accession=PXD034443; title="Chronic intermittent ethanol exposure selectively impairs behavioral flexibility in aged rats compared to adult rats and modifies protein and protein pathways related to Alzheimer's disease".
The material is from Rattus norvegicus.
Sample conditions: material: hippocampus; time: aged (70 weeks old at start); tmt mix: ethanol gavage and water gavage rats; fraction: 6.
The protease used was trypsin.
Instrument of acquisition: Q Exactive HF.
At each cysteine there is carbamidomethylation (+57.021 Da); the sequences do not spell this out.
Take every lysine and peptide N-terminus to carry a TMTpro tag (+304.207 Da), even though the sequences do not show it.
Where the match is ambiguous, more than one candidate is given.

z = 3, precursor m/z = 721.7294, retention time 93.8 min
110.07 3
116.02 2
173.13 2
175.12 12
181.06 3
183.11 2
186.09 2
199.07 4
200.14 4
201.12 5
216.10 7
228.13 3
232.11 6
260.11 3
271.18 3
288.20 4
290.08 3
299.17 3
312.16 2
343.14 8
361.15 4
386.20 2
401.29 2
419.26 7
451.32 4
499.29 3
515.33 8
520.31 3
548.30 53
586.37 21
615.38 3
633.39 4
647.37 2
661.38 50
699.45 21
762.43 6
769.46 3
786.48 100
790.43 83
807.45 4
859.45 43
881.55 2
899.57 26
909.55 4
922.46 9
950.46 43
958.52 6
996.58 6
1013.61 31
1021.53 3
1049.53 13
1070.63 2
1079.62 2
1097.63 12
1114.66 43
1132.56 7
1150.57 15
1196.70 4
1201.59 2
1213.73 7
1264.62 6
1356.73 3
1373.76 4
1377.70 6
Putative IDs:
1. NELECVTNISLANIIR | 99%
Mods: only the fixed ones
Formula: C86[13C]7H160N24[15N]2O30S
Calculated monoisotopic mass: 2162.1690 Da
Precursor mass error: -1.2 ppm
Explained intensity: 88%
Bond coverage: 15 of 15
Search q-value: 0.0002
Taxon: Rattus norvegicus
Precursor neutral mass: 2162.166 Da
Explained peaks: 175.12 y1 +R; 288.20 y2 +I; 401.29 y3 +I; 515.33 y4 +N; 586.37 y5 +A; 699.45 y6 +L; 786.48 y7 +S; 899.57 y8 +I; 1013.61 y9 +N; 1114.66 y10 +T; 1213.73 y11 +V; 1373.76 y12 +C; 419.26 b1 +N; 548.30 b2 +E; 661.38 b3 +L; 790.43 b4 +E; 950.46 b5 +C; 1049.53 b6 +V; 1150.57 b7 +T; 1264.62 b8 +N; 1377.70 b9 +I; 271.18 y2-NH3; 769.46 y7-NH3; 881.55 y8-H2O; 996.58 y9-NH3; 1097.63 y10-NH3; 1196.70 y11-NH3; 1356.73 y12-NH3; 1132.56 b7-H2O; 520.31 a2; 633.39 a3; 762.43 a4; 922.46 a5; 1021.53 a6; 173.13 int VT-CO; 183.11 int VT-H2O; 186.09 int AN; 200.14 int NI-CO; 201.12 int VT; 216.10 int TN; 228.13 int NI; 232.11 int CV-CO; 260.11 int CV; 290.08 int EC; 299.17 int LAN; 343.14 int CVT-H2O; 361.15 int CVT; 386.20 int SLAN